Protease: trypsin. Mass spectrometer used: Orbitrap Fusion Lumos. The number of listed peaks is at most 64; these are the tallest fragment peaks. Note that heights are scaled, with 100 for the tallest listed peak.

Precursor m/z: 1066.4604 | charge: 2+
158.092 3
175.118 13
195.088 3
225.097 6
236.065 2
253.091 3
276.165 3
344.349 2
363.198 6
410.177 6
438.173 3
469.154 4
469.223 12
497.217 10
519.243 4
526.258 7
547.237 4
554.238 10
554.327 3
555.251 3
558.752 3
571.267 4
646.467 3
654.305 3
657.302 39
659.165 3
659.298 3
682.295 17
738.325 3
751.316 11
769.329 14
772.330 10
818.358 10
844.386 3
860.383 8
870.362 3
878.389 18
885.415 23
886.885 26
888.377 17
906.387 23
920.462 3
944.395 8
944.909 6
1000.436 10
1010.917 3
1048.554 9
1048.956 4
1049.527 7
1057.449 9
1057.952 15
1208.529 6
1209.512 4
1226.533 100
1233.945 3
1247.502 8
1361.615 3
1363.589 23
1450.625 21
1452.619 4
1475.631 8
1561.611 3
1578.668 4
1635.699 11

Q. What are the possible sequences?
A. LMDHGQSHPEDIDMYSTR - 0.99

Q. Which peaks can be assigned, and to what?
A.
mz,ion
158.092,y1-NH3
175.118,y1
195.088,internal HG
225.097,internal SH
253.091,internal DH
276.165,y2
363.198,y3
410.177,internal HGQS
438.173,internal DHGQ
469.223,a4
497.217,b4
526.258,y4
554.238,b5
654.305,a6
657.302,y5
682.295,b6
751.316,b7-H2O
769.329,b7
772.330,y6
818.358,y14(2+)
878.389,a8
885.415,y7
886.885,y15(2+)
888.377,b8-H2O
906.387,b8
944.395,y16(2+)
1000.436,y8
1057.449,precursor-H2O(2+)
1057.952,precursor-NH3(2+)
1208.529,y10-H2O
1209.512,y10-NH3
1226.533,y10
1247.502,b11
1363.589,y11
1450.625,y12
1475.631,b13
1578.668,y13
1635.699,y14

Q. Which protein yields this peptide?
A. MICOS complex subunit MIC27 (APOOL, Q6UXV4), residues 250 to 267.

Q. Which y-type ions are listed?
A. y1, y2, y3, y4, y5, y6, y7, y8, y10, y11, y12, y13, y14, y15 and y16.

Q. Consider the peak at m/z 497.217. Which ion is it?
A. Peak at m/z 497.217, assigned b4: the first 4 residues (LMDH), charge 1+.